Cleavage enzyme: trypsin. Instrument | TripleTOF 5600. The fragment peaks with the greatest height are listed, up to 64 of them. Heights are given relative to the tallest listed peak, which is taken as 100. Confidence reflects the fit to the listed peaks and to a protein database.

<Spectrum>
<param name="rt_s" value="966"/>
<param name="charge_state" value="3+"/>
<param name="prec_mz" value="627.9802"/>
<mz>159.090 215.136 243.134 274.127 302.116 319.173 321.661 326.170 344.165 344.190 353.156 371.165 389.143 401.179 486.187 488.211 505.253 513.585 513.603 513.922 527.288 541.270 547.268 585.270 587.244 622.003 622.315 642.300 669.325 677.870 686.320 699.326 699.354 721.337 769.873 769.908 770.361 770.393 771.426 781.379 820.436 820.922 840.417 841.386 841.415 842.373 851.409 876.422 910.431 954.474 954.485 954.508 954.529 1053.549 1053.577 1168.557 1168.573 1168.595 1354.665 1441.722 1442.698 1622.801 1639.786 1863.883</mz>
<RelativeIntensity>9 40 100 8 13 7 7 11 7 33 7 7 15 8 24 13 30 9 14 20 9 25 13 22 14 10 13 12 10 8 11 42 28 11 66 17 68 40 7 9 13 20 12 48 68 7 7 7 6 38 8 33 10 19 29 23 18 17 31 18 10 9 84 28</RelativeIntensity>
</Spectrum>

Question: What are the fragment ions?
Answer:
m/z 319.173: y3
m/z 505.253: y4
m/z 642.300: y5
m/z 321.661: y5++
m/z 699.326: y6
m/z 770.361: y7
m/z 841.415: y8
m/z 954.485: y9
m/z 1053.549: y10
m/z 527.288: y10++
m/z 1168.595: y11
m/z 1354.665: y12
m/z 1441.722: y13
m/z 769.873: y14++
m/z 513.585: y14+++
m/z 1639.786: y15
m/z 547.268: y15+++
m/z 243.134: b2
m/z 669.325: y12-NH3++
m/z 1622.801: y15-NH3
m/z 876.422: y16-NH3++
m/z 326.170: b3-H2O
m/z 910.431: b8-H2O
m/z 215.136: a2
m/z 622.315: precursor-NH3+++
m/z 302.116: WD internal
m/z 389.143: SWD internal
m/z 488.211: SWDV internal
m/z 585.270: PSWDV internal
m/z 159.090: Imm-W

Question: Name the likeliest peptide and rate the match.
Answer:
* LETPSWDVIAAGHWSGR [0.99]